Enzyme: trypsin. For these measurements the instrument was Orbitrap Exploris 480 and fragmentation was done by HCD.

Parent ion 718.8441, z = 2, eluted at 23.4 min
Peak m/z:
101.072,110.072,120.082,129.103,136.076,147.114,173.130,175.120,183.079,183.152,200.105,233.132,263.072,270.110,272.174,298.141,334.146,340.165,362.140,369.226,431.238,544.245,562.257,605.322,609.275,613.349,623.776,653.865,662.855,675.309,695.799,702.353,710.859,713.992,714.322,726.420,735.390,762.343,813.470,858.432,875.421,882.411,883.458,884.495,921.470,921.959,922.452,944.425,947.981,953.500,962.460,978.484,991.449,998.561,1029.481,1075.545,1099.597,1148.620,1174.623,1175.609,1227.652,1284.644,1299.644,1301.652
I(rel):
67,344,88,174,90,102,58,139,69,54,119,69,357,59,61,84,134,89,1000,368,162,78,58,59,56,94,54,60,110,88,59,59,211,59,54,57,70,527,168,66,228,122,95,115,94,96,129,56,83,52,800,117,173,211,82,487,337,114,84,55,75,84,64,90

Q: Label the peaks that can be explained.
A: y1 +R at 175.120, y5 at 431.238, y7 +ED at 675.309, y8 +S at 762.343, y9 +I at 875.421, y10 +S at 962.460, y11 +I at 1075.545, y12 +V at 1174.623, b2 +M(ox)D at 263.072, b3 +V at 362.140, b5 +IS at 562.257, b3-CH4SO at 298.141, b5-H2O at 544.245, a3 at 334.146, int(AAG) at 200.105

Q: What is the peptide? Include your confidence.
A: M(ox)DVISISEDAAGGR
Reliability: near certain

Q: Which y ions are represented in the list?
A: y1, y5, y7, y8, y9, y10, y11 and y12.

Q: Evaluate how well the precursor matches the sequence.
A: Theoretical m/z 718.8379; mass error +8.6 ppm.

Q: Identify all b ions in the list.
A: b2, b3 and b5.

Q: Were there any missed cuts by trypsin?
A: The peptide contains none.